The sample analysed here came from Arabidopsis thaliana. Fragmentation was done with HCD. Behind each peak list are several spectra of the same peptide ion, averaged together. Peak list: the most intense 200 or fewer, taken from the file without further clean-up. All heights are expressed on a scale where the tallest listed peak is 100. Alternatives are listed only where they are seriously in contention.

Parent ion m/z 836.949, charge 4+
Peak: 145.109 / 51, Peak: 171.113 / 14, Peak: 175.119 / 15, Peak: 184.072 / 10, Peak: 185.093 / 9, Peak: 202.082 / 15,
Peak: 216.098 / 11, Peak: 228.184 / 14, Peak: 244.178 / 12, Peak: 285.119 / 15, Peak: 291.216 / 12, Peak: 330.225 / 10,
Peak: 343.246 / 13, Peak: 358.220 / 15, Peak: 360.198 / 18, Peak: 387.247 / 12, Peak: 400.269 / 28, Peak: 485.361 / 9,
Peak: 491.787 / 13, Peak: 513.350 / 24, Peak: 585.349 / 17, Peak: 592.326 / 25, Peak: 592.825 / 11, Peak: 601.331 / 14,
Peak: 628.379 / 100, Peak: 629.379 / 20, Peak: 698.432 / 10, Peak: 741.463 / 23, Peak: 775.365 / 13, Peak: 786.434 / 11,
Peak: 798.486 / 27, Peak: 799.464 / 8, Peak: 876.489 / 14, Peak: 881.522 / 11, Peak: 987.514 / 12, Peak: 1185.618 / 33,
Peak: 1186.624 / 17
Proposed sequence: [+144.1021]-VVGIDLGTTNSAVAAMEGGK[+144.1021]PTIVTNAEGQR
Chance of being right: 90%
Explained intensity: 74%
Matched peaks:
628.379,b5
145.109,cleaved tag
1185.618,y11
400.269,b3
798.486,b7
513.350,b4
741.463,b6
629.379,b5 13C
360.198,y3
1186.624,y11 13C
202.082,internal NS
175.119,y1
171.113,internal GI
775.365,y7
343.246,b2
244.178,b1
987.514,y9
387.247,internal GGK[+144.1021]
786.434,y14++
881.522,b8-H2O
216.098,internal TN
330.225,internal GK[+144.1021]
184.072,internal NS-H2O
485.361,a4